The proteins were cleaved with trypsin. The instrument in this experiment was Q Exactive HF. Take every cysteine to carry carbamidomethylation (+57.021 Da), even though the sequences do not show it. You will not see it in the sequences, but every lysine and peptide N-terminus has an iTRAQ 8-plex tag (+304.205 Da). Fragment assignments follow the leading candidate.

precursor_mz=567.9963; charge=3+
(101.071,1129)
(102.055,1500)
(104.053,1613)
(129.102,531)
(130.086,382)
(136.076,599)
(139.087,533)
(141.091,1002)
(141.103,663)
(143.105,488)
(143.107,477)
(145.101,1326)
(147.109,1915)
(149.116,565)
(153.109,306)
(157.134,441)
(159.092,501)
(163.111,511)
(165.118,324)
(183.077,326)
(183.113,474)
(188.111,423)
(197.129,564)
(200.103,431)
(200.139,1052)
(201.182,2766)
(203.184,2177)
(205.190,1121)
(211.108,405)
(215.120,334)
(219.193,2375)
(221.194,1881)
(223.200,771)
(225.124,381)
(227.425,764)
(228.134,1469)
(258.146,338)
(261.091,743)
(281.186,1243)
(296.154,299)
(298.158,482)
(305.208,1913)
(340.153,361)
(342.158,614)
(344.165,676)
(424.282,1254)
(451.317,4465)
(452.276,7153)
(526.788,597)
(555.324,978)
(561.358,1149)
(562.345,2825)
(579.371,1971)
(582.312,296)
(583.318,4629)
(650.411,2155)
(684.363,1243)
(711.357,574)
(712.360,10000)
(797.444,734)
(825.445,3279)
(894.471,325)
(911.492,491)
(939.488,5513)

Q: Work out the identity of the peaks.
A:
m/z 451.317: y1 +K
m/z 579.371: y2 +Q
m/z 650.411: y3 +A
m/z 452.276: b1 +F
m/z 583.318: b2 +M
m/z 712.360: b3 +E
m/z 825.445: b4 +L
m/z 939.488: b5 +N
m/z 562.345: y2-NH3
m/z 424.282: a1
m/z 555.324: a2
m/z 684.363: a3
m/z 797.444: a4
m/z 911.492: a5
m/z 200.103: internal AQ
m/z 200.139: internal LN-CO
m/z 228.134: internal LN
m/z 261.091: internal ME
m/z 101.071: imm(Q)
m/z 102.055: imm(E)
m/z 104.053: imm(M)

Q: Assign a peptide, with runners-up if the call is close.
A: FMELNLAQK
Probability correct: 0.99
Other contenders: nothing close

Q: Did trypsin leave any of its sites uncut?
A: It has none.